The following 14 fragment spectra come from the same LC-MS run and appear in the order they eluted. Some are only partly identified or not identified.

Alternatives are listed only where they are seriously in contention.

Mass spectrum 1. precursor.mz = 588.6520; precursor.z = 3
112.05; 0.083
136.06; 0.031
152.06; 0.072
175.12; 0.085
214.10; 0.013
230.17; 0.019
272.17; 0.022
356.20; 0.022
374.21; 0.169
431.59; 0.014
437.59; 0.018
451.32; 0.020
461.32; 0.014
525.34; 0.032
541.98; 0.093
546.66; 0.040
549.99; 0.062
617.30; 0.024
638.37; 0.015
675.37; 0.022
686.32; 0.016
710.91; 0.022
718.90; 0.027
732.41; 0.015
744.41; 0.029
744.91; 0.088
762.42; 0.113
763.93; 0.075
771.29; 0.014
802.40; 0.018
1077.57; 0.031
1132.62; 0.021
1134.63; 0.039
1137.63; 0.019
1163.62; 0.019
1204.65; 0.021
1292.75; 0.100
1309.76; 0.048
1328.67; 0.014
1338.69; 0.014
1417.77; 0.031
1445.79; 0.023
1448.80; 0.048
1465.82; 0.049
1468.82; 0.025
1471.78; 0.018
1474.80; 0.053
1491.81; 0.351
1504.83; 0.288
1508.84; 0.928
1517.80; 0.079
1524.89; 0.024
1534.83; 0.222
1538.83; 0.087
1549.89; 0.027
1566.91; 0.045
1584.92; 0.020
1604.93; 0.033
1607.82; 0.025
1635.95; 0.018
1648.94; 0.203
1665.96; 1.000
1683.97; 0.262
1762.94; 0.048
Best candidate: [TMTpro]-RSK[TMTpro]S[Phospho]QDQAR 70%; else [TMTpro]-RS[Phospho]K[TMTpro]SQDQAR 15%
Neutral mass: 1762.934 Da
Peak labels, taking the likeliest candidate: y1 at 175.12; y3-18 at 356.20; y3 at 374.21; b1 at 461.32; b4-98^2 at 525.34; y5 at 617.30; y6-98 at 686.32; b7-98^2 at 710.91; b6-98 at 1292.75

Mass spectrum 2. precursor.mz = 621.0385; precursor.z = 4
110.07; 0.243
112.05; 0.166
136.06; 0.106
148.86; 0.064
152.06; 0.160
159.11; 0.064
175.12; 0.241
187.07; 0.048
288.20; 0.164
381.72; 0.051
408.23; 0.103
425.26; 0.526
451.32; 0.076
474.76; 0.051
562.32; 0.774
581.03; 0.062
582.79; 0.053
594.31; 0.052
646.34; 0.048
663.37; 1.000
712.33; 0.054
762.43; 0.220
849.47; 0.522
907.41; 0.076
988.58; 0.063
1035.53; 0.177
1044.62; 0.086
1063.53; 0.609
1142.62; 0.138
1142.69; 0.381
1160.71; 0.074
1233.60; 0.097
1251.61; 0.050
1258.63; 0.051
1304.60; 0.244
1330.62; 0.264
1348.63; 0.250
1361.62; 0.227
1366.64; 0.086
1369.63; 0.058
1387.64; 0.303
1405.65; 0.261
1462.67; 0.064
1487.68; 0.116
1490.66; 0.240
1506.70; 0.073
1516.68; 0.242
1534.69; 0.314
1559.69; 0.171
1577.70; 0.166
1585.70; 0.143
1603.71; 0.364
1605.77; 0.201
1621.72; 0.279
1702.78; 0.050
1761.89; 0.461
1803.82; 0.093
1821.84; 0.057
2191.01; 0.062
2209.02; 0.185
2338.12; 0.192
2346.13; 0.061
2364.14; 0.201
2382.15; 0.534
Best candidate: [TMTpro]-REEQTDTS[Phospho]DGESVTHHIR 95%
Mods: a TMTpro tag on the N-terminus and phosphorylation on S8
Chemical formula: C91[13C]7H159N30[15N]2O41P
Neutral mass: 2480.125 Da
Peak labels: imm(H) at 110.07; y1 at 175.12; internal GE at 187.07; y2 at 288.20; y6^2 at 381.72; y3-17 at 408.23; y3 at 425.26; b5^2 at 474.76; y4 at 562.32; b7^2 at 582.79; y5-17 at 646.34; y5 at 663.37; y6 at 762.43; y7 at 849.47; y9 at 1035.53; b6 at 1063.53; b8-98 at 1233.60; b9-98 at 1348.63; b10-98 at 1405.65; b11-98 at 1534.69; b12-98 at 1621.72; b14-98 at 1821.84

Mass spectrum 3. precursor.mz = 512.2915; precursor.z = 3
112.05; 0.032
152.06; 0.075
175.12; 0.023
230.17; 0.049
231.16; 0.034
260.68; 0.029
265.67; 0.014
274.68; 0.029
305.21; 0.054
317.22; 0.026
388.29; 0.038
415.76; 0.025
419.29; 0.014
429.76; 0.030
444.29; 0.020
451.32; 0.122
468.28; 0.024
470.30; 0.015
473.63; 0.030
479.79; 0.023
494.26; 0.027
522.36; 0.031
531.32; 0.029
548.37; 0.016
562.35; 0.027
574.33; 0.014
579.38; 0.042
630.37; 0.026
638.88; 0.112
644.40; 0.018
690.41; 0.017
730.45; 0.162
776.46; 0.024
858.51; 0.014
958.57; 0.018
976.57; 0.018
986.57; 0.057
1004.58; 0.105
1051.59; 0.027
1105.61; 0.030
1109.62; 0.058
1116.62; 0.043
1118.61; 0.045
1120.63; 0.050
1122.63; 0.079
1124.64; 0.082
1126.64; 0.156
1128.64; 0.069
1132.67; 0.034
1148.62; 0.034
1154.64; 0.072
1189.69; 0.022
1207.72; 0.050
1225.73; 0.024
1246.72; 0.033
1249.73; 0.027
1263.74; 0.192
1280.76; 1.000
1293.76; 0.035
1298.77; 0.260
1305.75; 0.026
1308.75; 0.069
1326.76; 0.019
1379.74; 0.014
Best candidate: [TMTpro]-RSIS[Phospho]QQK[TMTpro] 99%
Mods: a TMTpro tag on the N-terminus, phosphorylation on S4 and a TMTpro tag on K7
Chemical formula: C50[13C]14H114N15[15N]4O21P
Neutral mass: 1533.853 Da
Peak labels: b1^2 at 231.16; b2-18^2 at 265.67; b2^2 at 274.68; whole tag at 305.21; b5-98^2 at 429.76; y1 at 451.32; y5^2 at 494.26; b2-17 at 531.32; y2-17 at 562.35; y2 at 579.38; b3-17 at 644.40; y3-17 at 690.41; b4-98 at 730.45; y4-98 at 776.46; b5-98 at 858.51; y6-98 at 976.57; b6-98 at 986.57

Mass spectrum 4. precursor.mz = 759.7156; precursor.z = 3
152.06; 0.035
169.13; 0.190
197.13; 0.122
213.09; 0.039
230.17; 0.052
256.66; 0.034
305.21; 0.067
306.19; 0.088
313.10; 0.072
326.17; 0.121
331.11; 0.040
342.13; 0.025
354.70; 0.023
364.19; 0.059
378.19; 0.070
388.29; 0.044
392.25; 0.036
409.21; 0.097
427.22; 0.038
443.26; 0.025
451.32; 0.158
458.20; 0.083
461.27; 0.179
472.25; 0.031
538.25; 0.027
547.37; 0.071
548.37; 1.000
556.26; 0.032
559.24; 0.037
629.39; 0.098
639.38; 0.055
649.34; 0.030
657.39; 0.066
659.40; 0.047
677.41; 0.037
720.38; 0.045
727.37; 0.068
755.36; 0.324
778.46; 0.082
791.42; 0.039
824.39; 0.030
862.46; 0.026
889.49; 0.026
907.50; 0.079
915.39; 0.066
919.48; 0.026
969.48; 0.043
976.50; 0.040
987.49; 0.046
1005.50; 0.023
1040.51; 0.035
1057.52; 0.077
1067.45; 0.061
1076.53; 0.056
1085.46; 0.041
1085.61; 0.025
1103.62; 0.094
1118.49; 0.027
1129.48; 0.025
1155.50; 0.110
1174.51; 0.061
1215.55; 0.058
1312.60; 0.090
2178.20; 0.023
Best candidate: [TMTpro]-SS[Phospho]PVC[Carbamidomethyl]STAPVETEPK[TMTpro] 98%
Mods: a TMTpro tag on the N-terminus, phosphorylation on S2, carbamidomethylation on C5 and a TMTpro tag on K15
Chemical formula: C82[13C]14H160N19[15N]4O35PS
Neutral mass: 2276.125 Da
Peak labels: internal PV-28 at 169.13; internal PV at 197.13; whole tag at 305.21; internal PVE at 326.17; b1 at 392.25; internal PVET at 427.22; y1 at 451.32; b2-98 at 461.27; y2 at 548.37; internal PVETE at 556.26; b2 at 559.24; b4-98 at 657.39; y3-18 at 659.40; y3 at 677.41; a4 at 727.37; b4 at 755.36; y4 at 778.46; y5-18 at 889.49; y5 at 907.50; b5 at 915.39; b7-98 at 1005.50; b8-98 at 1076.53; b7-18 at 1085.46; y7-18 at 1085.61; y7 at 1103.62; b8 at 1174.51

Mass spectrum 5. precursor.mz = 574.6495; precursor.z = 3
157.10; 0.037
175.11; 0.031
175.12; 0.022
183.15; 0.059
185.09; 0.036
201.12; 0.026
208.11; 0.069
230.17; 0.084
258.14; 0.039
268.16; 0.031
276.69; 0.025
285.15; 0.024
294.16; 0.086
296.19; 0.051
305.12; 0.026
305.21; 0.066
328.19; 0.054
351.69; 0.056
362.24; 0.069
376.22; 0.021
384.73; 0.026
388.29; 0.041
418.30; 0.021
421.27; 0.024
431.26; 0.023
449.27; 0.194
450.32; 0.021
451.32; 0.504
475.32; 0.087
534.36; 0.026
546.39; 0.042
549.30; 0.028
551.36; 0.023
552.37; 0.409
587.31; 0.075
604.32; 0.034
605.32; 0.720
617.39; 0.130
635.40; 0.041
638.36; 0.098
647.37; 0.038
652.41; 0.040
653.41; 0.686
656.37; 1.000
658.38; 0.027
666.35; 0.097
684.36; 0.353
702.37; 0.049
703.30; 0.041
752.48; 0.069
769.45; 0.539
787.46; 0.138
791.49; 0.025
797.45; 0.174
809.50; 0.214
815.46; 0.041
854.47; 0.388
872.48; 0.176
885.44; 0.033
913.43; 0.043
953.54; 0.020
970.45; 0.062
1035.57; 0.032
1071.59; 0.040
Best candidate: [TMTpro]-GSSS[Phospho]PLGVTTK[TMTpro] 60%; else [TMTpro]-GSS[Phospho]SPLGVTTK[TMTpro] 35%
Neutral mass: 1720.927 Da
Peak labels, taking the likeliest candidate: internal GV at 157.10; internal VT at 201.12; internal GVT at 258.14; internal PLG at 268.16; y2^2 at 276.69; whole tag at 305.21; b1 at 362.24; a2 at 421.27; b2-18 at 431.26; b2 at 449.27; y1 at 451.32; y2-18 at 534.36; y2 at 552.37; b4-98 at 605.32; y3-18 at 635.40; y3 at 653.41; b5-98 at 702.37; b4 at 703.30; y4 at 752.48; y5-18 at 791.49; y5 at 809.50; b6-98 at 815.46; b7-98 at 872.48; a6 at 885.44; b6 at 913.43; b7 at 970.45

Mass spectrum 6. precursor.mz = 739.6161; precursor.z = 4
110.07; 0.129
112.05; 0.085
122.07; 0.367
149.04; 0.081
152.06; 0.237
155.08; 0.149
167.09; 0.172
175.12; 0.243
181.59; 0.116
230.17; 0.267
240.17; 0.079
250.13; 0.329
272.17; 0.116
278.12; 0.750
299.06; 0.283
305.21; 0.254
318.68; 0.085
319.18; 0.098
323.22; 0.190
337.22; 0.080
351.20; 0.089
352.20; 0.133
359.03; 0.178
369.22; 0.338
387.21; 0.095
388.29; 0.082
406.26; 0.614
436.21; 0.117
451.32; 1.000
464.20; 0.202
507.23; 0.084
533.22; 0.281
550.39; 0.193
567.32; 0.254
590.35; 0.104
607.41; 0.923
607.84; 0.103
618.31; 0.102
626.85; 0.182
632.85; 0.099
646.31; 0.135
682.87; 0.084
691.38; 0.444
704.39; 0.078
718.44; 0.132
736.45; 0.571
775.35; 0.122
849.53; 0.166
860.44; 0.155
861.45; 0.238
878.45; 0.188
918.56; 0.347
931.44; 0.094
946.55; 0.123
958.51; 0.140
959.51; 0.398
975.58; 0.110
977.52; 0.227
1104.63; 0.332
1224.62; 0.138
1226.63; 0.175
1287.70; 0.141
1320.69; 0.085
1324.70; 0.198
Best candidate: [TMTpro]-TPSNSSVQPPGLTEEAPGPAS[Phospho]PTPPR 90%
Mods: a TMTpro tag on the N-terminus and phosphorylation on S21
Chemical formula: C118[13C]7H201N32[15N]2O46P
Neutral mass: 2954.435 Da
Peak labels: y1 at 175.12; y2 at 272.17; whole tag at 305.21; y6-98^2 at 318.68; y3-17 at 352.20; y3 at 369.22; b1 at 406.26; y5 at 567.32; b3 at 590.35; b4 at 704.39; b6-18 at 860.44; y9-98 at 861.45; b6 at 878.45; y10-98 at 958.51; b7-18 at 959.51; b7 at 977.52

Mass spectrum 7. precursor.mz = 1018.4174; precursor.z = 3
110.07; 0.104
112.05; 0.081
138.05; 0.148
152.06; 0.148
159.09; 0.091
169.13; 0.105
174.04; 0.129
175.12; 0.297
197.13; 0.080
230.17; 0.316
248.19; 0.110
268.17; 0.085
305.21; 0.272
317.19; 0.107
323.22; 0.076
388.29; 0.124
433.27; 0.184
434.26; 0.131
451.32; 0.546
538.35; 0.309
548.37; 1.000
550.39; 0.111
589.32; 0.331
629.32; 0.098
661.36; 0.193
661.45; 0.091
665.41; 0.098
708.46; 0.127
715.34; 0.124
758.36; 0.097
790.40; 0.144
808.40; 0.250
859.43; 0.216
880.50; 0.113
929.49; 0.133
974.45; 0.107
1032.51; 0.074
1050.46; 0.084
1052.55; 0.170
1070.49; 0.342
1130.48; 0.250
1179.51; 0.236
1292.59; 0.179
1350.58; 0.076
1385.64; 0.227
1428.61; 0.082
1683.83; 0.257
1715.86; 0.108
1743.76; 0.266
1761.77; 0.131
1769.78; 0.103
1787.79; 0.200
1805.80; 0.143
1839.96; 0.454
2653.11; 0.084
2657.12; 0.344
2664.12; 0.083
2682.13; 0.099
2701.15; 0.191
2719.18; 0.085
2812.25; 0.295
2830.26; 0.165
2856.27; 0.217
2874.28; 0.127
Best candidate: [TMTpro]-EGSTEFDWGDETS[Phospho]RDS[Phospho]EASSVAAR 60%; else [TMTpro]-EGSTEFDWGDET[Phospho]SRDS[Phospho]EASSVAAR 30%
Neutral mass: 3052.230 Da
Peak labels, taking the likeliest candidate: imm(W) at 159.09; y1 at 175.12; whole tag at 305.21; y3 at 317.19; b1 at 434.26; y7 at 661.36; y8 at 790.40; b5 at 808.40; y9-98 at 859.43; y10-98 at 974.45; b7 at 1070.49; b10 at 1428.61

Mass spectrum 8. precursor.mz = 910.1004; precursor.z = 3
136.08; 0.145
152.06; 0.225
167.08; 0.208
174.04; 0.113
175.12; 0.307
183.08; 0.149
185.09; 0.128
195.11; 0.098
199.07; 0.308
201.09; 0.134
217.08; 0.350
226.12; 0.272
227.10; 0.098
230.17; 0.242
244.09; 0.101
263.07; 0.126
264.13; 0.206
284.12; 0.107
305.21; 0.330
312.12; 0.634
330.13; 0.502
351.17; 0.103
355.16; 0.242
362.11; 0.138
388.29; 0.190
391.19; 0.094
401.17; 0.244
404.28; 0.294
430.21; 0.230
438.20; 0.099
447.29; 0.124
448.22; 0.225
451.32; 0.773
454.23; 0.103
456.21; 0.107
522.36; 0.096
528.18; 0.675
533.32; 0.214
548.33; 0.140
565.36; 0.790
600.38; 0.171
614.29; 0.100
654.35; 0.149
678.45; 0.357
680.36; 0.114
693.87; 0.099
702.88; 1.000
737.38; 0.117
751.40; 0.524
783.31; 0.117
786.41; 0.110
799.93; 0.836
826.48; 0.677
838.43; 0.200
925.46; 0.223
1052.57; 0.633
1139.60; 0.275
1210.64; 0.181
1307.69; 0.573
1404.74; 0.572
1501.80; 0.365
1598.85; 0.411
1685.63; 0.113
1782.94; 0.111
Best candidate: [Acetyl]-ASEAPS[Phospho]PPSPSPPPPASPEPELAQLR 55%; else [Acetyl]-ASEAPSPPS[Phospho]PSPPPPASPEPELAQLR 35%; else [Acetyl]-ASEAPSPPSPS[Phospho]PPPPASPEPELAQLR 5%
Neutral mass: 2727.279 Da
Peak labels, taking the likeliest candidate: internal PS-18 at 167.08; y1 at 175.12; b2-18 at 183.08; internal PS at 185.09; internal PP at 195.11; internal SE-18 at 199.07; b2 at 201.09; internal SE at 217.08; internal PE at 227.10; b3-18 at 312.12; b3 at 330.13; internal PS[Phospho]P at 362.11; b4 at 401.17; y5 at 600.38; y12^2 at 654.35; y13-18^2 at 693.87; y13^2 at 702.88; y14^2 at 751.40; y15^2 at 799.93; y7 at 826.48; y9 at 1052.57; y10 at 1139.60; y11 at 1210.64; y12 at 1307.69; y13 at 1404.74; y14 at 1501.80; y15 at 1598.85; y17 at 1782.94

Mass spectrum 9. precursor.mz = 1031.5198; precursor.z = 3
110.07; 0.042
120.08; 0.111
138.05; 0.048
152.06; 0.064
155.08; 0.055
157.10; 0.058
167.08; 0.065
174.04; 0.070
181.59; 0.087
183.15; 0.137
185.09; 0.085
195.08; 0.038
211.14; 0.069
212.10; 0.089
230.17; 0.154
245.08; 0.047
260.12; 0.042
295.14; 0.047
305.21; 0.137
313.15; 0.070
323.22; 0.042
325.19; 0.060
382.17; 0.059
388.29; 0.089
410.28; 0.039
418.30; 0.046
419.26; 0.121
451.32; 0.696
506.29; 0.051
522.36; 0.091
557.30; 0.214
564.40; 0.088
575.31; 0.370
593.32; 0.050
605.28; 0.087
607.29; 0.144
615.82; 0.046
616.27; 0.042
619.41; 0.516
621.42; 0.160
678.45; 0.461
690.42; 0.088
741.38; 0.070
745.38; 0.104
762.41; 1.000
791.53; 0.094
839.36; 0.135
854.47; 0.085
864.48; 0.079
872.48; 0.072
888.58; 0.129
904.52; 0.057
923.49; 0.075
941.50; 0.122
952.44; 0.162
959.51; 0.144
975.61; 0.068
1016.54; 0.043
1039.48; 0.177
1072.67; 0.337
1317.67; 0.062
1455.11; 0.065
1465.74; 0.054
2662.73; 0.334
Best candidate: [TMTpro]-NSS[Phospho]PSISPNTSFASDGSPSPLGGIK[TMTpro] 95%
Mods: a TMTpro tag on the N-terminus, phosphorylation on S3 and a TMTpro tag on K25
Chemical formula: C118[13C]14H213N30[15N]4O48P
Neutral mass: 3091.538 Da
Peak labels: imm(F) at 120.08; internal PNT-18 at 295.14; whole tag at 305.21; internal PNT at 313.15; internal PLGG at 325.19; b1 at 419.26; y1 at 451.32; b2 at 506.29; y2 at 564.40; b3-98 at 575.31; y3 at 621.42; y4 at 678.45; y5 at 791.53; b5-18 at 839.36; b6-98 at 872.48; y6 at 888.58; b6-18 at 952.44; b7-98 at 959.51; y7 at 975.61; b7-18 at 1039.48; y8 at 1072.67

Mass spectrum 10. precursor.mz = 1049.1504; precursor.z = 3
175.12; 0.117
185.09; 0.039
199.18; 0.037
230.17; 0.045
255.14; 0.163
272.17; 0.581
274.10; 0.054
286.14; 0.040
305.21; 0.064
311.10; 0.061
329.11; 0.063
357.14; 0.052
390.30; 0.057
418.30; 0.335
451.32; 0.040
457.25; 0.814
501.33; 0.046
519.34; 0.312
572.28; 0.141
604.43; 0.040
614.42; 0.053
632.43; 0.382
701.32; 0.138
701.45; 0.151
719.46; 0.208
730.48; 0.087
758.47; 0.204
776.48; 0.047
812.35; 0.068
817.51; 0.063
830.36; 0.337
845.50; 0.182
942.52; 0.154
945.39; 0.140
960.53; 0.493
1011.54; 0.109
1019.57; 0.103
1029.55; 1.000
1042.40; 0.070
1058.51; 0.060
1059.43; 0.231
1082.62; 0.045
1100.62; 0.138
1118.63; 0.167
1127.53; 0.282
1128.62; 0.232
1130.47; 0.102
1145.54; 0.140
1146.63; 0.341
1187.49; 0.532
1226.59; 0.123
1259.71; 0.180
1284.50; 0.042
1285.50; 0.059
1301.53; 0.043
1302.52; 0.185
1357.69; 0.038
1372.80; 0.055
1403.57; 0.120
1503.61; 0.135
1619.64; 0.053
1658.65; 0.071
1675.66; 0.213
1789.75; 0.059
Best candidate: [TMTpro]-LTLSGS[Phospho]DSVILGDTTNGANDEEDGQPR 99%
Mods: a TMTpro tag on the N-terminus and phosphorylation on S6
Chemical formula: C119[13C]7H207N34[15N]2O55P
Neutral mass: 3144.429 Da
Peak labels: y1 at 175.12; y2-17 at 255.14; y2 at 272.17; internal GDT at 274.10; internal LGD at 286.14; whole tag at 305.21; a1 at 390.30; b1 at 418.30; y4 at 457.25; b2-18 at 501.33; b2 at 519.34; y5 at 572.28; a3 at 604.43; b3-18 at 614.42; b3 at 632.43; y6 at 701.32; b4-18 at 701.45; b4 at 719.46; b5-18 at 758.47; b5 at 776.48; y7-18 at 812.35; y7 at 830.36; b6-98 at 845.50; y8 at 945.39; b7-98 at 960.53; y9-17 at 1042.40; b7 at 1058.51; y9 at 1059.43; b8-18 at 1127.53; y10 at 1130.47; b8 at 1145.54; b9-98 at 1146.63; y11 at 1187.49; b9-18 at 1226.59; b10-98 at 1259.71; y12-17 at 1284.50; y12-17 13C at 1285.50; y12 at 1301.53; b10 at 1357.69; b11-98 at 1372.80; y14 at 1503.61; y16-17 at 1658.65; y16 at 1675.66

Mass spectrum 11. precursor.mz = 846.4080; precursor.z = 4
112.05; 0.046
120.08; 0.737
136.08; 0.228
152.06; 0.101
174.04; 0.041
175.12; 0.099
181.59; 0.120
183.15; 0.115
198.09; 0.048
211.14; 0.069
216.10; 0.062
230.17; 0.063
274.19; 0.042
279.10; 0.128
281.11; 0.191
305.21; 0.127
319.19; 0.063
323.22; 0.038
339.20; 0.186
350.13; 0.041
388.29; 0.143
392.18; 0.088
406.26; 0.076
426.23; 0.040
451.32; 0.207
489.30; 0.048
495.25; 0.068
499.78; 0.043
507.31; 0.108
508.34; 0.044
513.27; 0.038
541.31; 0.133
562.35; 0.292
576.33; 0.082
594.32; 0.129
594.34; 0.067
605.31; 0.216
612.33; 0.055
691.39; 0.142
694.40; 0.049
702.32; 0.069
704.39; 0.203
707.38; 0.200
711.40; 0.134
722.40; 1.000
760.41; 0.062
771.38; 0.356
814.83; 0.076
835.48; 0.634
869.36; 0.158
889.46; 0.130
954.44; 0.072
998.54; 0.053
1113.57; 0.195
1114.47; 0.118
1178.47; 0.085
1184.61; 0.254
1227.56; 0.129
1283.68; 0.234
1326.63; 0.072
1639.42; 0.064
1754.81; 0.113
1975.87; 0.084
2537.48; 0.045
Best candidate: [TMTpro]-TTSQLYDAVPIQSSVVLC[Carbamidomethyl]SC[Carbamidomethyl]PS[Phospho]PSM[Oxidation]VR 99%
Mods: a TMTpro tag on the N-terminus, carbamidomethylation on C18, carbamidomethylation on C20, phosphorylation on S22 and oxidation on M25
Chemical formula: C134[13C]7H234N35[15N]2O50PS3
Neutral mass: 3381.603 Da
Peak labels: imm(Y) at 136.08; y1 at 175.12; internal PI-28 at 183.15; internal SQ-18 at 198.09; internal PI at 211.14; internal SQ at 216.10; y2 at 274.19; internal YD at 279.10; whole tag at 305.21; internal PIQ at 339.20; internal YDA at 350.13; internal LYD at 392.18; b1 at 406.26; internal PIQS at 426.23; b2-18 at 489.30; b2 at 507.31; internal PIQSS at 513.27; y5-64 at 541.31; b3-18 at 576.33; b3 at 594.34; y5 at 605.31; internal PIQSSV at 612.33; a4 at 694.40; b4-18 at 704.39; b4 at 722.40; y7-98 at 771.38; b5 at 835.48; y7 at 869.36; b6 at 998.54; b7 at 1113.57; y10-98 at 1178.47; b8 at 1184.61; b9 at 1283.68

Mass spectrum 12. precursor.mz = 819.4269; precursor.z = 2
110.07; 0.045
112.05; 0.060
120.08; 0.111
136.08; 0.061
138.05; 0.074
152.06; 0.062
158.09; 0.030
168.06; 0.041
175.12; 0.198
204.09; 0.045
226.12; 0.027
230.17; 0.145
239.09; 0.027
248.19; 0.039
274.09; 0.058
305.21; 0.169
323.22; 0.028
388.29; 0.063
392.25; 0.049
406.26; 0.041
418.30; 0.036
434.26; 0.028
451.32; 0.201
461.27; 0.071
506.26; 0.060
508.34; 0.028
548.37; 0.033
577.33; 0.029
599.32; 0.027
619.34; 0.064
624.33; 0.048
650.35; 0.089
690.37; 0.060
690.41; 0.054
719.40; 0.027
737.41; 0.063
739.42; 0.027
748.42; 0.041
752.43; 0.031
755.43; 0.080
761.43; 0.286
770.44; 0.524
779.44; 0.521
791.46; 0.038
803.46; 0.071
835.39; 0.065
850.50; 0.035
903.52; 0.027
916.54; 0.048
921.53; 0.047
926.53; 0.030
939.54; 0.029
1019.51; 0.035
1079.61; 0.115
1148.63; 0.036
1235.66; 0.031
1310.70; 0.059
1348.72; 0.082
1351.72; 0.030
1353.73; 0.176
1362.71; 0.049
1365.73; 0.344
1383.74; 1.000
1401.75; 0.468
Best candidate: [TMTpro]-SS[Phospho]YLLAITTER 98%
Mods: a TMTpro tag on the N-terminus and phosphorylation on S2
Chemical formula: C63[13C]7H118N15[15N]2O25P
Neutral mass: 1636.839 Da
Peak labels: imm(Y) at 136.08; y1-17 at 158.09; y1 at 175.12; whole tag at 305.21; b1 at 392.25; b2-98 at 461.27; y4 at 506.26; y5 at 619.34; b3-98 at 624.33; y6 at 690.37; b4-98 at 737.41; parent-98^2 at 770.44; y7 at 803.46; b4 at 835.39; b5-98 at 850.50; y8 at 916.54; b6-98 at 921.53; b6 at 1019.51; y9 at 1079.61; y10-98 at 1148.63

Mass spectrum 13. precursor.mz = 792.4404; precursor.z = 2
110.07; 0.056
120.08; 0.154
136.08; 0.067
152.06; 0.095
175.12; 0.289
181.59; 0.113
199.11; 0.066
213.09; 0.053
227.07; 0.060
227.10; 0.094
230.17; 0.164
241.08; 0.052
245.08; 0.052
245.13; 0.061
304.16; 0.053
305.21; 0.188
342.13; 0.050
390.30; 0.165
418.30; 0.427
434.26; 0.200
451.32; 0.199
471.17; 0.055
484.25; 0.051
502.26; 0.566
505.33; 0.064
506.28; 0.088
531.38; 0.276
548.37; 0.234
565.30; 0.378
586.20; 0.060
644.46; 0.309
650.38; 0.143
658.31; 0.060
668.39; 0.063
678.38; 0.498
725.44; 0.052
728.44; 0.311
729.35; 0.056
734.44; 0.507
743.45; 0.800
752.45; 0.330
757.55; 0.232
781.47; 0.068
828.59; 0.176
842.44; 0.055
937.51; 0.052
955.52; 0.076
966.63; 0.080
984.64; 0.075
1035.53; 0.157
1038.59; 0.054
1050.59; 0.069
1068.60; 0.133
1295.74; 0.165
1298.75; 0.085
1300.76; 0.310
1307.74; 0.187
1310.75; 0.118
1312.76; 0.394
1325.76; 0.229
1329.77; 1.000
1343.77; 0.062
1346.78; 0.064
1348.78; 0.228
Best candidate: [TMTpro]-LLLLASS[Phospho]PTER 90%; else [TMTpro]-LLLLAS[Phospho]SPTER 5%
Mods: a TMTpro tag on the N-terminus and phosphorylation on S7
Chemical formula: C61[13C]7H120N15[15N]2O23P
Neutral mass: 1582.866 Da
Peak labels, taking the likeliest candidate: y1 at 175.12; y2 at 304.16; whole tag at 305.21; a1 at 390.30; b1 at 418.30; y4-18 at 484.25; y4 at 502.26; b2 at 531.38; b3 at 644.46; y6-98 at 658.31; y7-98 at 729.35; parent-98^2 at 743.45; b4 at 757.55; b5 at 828.59; y8-98 at 842.44; y9-98 at 955.52; b7-98 at 984.64; y10-98 at 1068.60

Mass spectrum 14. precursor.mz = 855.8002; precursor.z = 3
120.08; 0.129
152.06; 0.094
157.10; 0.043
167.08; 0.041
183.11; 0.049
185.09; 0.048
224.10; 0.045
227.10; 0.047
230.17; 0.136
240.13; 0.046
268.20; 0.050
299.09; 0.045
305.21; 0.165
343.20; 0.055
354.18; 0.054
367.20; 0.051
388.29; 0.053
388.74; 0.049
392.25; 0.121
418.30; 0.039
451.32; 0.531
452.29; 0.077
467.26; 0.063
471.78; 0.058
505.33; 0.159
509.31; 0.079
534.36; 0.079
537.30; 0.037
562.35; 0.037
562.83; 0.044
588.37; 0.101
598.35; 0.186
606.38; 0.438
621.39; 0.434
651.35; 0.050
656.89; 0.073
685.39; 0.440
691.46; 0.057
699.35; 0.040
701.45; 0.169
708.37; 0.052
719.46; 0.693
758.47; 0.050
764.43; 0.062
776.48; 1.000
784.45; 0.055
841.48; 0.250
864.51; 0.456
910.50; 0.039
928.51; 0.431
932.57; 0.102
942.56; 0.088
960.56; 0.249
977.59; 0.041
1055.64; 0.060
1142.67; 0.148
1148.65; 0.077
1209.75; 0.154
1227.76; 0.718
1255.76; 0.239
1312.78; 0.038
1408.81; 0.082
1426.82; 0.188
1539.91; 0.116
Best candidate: [TMTpro]-SLTLGPSLS[Phospho]LGNISGVSM[Oxidation]K[TMTpro] 80%; else [TMTpro]-SLTLGPS[Phospho]LSLGNISGVSM[Oxidation]K[TMTpro] 15%
Neutral mass: 2564.379 Da
Peak labels, taking the likeliest candidate: internal GV at 157.10; internal PS-18 at 167.08; internal PS at 185.09; whole tag at 305.21; y3^2 at 343.20; b1 at 392.25; y1 at 451.32; b2 at 505.33; y2-64 at 534.36; b3-18 at 588.37; y2 at 598.35; b3 at 606.38; y3-64 at 621.39; y3 at 685.39; a4 at 691.46; b4-18 at 701.45; b4 at 719.46; b5-18 at 758.47; b5 at 776.48; y4 at 784.45; y5 at 841.48; y6-64 at 864.51; y6-18 at 910.50; y6 at 928.51; a7 at 932.57; b7-18 at 942.56; b7 at 960.56; y7-64 at 977.59; b8-18 at 1055.64; b9-98 at 1142.67; y9-64 at 1148.65; b10-98 at 1255.76; b11-98 at 1312.78; b12-98 at 1426.82; b13-98 at 1539.91

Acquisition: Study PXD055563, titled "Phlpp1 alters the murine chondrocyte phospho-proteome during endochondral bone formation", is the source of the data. The material is from Mus musculus. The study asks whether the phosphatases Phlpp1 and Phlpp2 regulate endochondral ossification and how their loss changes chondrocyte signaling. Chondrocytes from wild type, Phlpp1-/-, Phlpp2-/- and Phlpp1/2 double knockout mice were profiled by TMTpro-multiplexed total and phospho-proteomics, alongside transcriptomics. Experimental condition: material: chondrocytes; extract: phosphopeptide enriched (Fe-NTA); fraction: 01. Digestion was done with trypsin. Acquisition was done on Orbitrap Fusion Lumos.